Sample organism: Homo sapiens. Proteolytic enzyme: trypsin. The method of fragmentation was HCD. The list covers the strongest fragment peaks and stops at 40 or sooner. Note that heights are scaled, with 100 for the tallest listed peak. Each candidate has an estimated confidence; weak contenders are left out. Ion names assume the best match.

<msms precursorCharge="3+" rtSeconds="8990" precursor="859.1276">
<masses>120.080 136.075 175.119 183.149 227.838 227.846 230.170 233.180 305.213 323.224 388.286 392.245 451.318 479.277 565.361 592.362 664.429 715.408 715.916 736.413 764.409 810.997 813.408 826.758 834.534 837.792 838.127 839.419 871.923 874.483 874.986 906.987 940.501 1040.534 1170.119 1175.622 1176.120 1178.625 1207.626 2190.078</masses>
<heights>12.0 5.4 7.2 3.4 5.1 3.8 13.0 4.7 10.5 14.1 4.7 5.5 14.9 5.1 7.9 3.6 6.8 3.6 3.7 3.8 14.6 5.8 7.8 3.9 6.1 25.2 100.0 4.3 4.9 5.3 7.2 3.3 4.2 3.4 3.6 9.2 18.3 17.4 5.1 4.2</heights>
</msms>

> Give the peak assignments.
y1: 451.318
y2: 565.361
y3: 664.429
y5: 834.534
y10 2+: 715.916
b1: 392.245
b2: 479.277
b3: 592.362
b5: 764.409
y16-NH3 2+: 1040.534
a5: 736.413
parent-CH4SO 3+: 837.792
immonium F: 120.080
tag ion: 305.213

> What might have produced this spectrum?
1. (tmtpro)-SSLGDM(ox)FSPIRDDAVVNK(tmtpro) - 99%

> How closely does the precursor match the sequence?
The theoretical value, m/z 859.1276, yields a relative error of 0.0 ppm.

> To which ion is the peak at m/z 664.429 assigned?
m/z 664.429 is y3: the last 3 residues (VNK), charge 1+.

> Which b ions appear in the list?
b1, b2, b3 and b5.

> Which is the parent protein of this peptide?
Protein NEDD1 (NEDD1, Q8NHV4), residues 404 to 421.